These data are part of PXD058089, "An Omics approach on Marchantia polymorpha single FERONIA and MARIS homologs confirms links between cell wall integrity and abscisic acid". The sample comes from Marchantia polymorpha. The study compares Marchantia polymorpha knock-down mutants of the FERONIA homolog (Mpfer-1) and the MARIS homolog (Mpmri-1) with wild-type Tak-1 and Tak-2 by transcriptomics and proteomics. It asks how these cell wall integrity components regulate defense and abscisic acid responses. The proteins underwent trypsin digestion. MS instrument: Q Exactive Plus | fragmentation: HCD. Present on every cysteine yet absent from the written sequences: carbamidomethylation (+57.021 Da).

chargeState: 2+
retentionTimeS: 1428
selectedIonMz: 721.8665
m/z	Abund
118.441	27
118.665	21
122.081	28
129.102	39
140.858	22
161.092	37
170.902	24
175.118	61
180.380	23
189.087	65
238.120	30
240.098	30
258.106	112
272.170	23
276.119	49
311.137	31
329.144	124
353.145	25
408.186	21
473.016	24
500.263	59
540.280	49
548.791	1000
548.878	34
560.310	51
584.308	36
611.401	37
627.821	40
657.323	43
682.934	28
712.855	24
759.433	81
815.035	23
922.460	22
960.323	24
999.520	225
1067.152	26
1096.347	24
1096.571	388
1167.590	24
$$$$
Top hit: TSSAPPNLDEQKR
Conf.: very strong, 99%
Could also be: none
Modified residues: none; Molecular formula: C59H99N19O23; Precursor mass error: +1.6 ppm; Share of listed intensity explained: 76%; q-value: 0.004; Measured neutral mass: 1441.718 Da; Order not fixed by the main ion series: T1-S2, P6-D9, E10-K12
Peak labels: 548.791 (y9++), 1096.571 (y9), 999.520 (y8), 329.144 (b4-H2O), 258.106 (b3-H2O), 189.087 (b2), 175.118 (y1), 500.263 (y8++), 560.310 (y4), 540.280 (y9-NH3++), 276.119 (b3), 627.821 (y11++), 161.092 (a2), 584.308 (y10++), 712.855 (precursor-H2O++)